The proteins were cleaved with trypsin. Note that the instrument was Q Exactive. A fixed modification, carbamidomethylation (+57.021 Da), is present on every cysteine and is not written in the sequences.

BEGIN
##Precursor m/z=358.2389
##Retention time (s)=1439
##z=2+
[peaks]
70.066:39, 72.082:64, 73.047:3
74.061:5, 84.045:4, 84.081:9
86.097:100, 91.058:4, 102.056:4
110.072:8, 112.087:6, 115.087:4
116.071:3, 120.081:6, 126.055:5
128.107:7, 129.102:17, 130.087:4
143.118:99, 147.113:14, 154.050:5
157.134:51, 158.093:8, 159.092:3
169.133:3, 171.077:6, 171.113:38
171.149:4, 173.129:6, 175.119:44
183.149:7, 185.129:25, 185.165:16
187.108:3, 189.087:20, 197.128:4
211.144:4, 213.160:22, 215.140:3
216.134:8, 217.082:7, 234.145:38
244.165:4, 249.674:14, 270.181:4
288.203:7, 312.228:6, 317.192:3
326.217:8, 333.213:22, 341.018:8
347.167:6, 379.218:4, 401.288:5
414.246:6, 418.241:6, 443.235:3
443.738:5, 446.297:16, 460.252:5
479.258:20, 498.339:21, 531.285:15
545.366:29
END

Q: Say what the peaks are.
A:
147.113  y1
234.145  y2
333.213  y3
446.297  y4
545.366  y5
171.113  b2
270.181  b3
129.102  y1-H2O
130.087  y1-NH3
216.134  y2-H2O
215.140  y4-NH3^2+
143.118  a2
185.165  internal VL-CO
187.108  internal VS
213.160  internal VL
312.228  internal VVL
72.082  imm(V)
84.081  imm(K-NH3)
86.097  imm(L/I)

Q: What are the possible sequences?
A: AVVLVSK, 99%

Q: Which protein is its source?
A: Membrane protein (FRAAL2086, Q0RP00), residues 507 to 513.

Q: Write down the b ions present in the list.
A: b2 and b3.

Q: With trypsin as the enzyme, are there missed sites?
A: None present.